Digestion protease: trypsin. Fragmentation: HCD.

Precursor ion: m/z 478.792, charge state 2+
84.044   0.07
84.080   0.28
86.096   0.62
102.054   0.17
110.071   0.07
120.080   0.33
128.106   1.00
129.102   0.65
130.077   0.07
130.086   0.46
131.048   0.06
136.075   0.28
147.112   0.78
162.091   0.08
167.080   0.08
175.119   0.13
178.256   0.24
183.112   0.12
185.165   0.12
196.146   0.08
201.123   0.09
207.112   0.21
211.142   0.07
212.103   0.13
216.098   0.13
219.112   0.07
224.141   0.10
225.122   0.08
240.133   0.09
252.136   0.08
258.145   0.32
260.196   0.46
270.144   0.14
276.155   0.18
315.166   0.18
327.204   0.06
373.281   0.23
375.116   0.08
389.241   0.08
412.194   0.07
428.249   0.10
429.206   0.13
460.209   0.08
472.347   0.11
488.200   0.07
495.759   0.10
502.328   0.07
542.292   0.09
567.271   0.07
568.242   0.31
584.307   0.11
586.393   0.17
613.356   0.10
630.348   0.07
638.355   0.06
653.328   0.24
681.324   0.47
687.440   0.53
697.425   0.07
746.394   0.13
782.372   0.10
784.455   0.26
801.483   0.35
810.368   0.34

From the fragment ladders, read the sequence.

Precursor at m/z 478.792 and 2+, hence neutral mass 955.569 Da.

y ladder, read from the C-terminal end, beginning with water plus a proton (19.018):
y1 147.112: +128.094 = K
y2 260.196: +113.084 = L/I
y3 373.281: +113.085 = L/I
y4 472.347: +99.066 = V
y5 586.393: +114.046 = N
y6 687.440: +101.047 = T
y7 801.483: +114.043 = N
Whole peptide (MH+) minus the last y ion: 155.09 = L/I with the terminal +42.01

b ladder as read from the N-terminus, with a proton (1.007) as the base:
b(n) 270.144: +269.137 = an unresolved gap
b(n) 584.307: +314.163 = perhaps K + W (order unknown)
How far from the last b ion to MH+ minus water? 354.26 = an unresolved gap

Result: (ac)-LNTNVILK, 955.570 Da (calculated). Telling L from I takes more than these masses.

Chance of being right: 0.85
Matched peaks:
- y1+, 147.112
- y2+, 260.196
- y3+, 373.281
- y4+, 472.347
- y5+, 586.393
- y6+, 687.440
- y7+, 801.483
- b2+, 270.144
- b5+, 584.307
- y1-H2O+, 129.102
- y1-NH3+, 130.086
- y7-NH3+, 784.455
- b2-H2O+, 252.136
- b5-NH3+, 567.271
- a1+, 128.106
- int. NT, 216.098
- int. TNV, 315.166
- int. NVI, 327.204
- int. TNVI, 428.249
- int. NTNV, 429.206
- imm. K-NH3, 84.080
- imm. L/I, 86.096